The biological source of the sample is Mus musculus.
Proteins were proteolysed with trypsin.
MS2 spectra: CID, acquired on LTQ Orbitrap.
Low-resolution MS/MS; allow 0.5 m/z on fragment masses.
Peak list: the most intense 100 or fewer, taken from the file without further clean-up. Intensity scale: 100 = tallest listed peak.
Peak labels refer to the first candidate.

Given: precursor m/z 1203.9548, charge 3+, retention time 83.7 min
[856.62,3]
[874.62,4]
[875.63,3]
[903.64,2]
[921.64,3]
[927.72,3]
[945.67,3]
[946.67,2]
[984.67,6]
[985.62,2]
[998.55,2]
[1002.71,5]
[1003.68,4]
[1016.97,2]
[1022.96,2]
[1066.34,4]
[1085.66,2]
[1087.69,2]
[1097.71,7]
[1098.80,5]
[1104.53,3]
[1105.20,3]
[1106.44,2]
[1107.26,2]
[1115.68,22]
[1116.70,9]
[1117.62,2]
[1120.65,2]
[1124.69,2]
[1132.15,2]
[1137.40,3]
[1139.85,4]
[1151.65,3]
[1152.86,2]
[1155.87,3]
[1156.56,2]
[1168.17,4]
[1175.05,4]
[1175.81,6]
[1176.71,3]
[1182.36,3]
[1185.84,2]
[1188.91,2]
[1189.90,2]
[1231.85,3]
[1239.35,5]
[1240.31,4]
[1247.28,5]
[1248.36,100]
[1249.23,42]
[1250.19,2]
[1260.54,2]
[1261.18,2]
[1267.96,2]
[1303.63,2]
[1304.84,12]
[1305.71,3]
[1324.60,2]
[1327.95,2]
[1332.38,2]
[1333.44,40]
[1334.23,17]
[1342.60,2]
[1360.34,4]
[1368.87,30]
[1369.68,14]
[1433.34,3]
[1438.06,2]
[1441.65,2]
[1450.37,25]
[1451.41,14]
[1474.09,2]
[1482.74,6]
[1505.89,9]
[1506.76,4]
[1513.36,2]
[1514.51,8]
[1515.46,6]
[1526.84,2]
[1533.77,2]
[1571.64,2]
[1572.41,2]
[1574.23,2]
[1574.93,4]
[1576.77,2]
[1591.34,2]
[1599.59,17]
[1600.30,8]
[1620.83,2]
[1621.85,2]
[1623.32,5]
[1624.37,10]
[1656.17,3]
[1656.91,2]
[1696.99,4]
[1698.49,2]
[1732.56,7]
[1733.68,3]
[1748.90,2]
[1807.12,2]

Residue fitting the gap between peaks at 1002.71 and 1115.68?
The spacing comes out at 112.97. That corresponds to leucine or isoleucine (L/I), residue mass 113.08.

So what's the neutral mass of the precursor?
3608.843 Da, which is the difference m/z − 1.00728 multiplied by 3.

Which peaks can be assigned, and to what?
1574.93 y12; 1248.36 y21^2+; 1304.84 y22^2+ +I; 1333.44 y23^2+ +G; 1368.87 y24^2+ +A; 1450.37 y25^2+ +Y; 1514.51 y26^2+ +Q; 1599.59 y28^2+ +GL; 874.62 b8; 945.67 b9 +A; 1002.71 b10 +G; 1115.68 b11 +I; 1732.56 b31^2+; 856.62 b8-18; 984.67 b10-18; 946.67 b9 13C; 985.62 b10-18 13C; 1003.68 b10 13C; 1116.70 b11 13C

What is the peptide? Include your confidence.
SLVIGLQYAGIPSVNSLHSVYNFC(cam)DKPWVFAQ
Probability: 98%
Alternatives: none close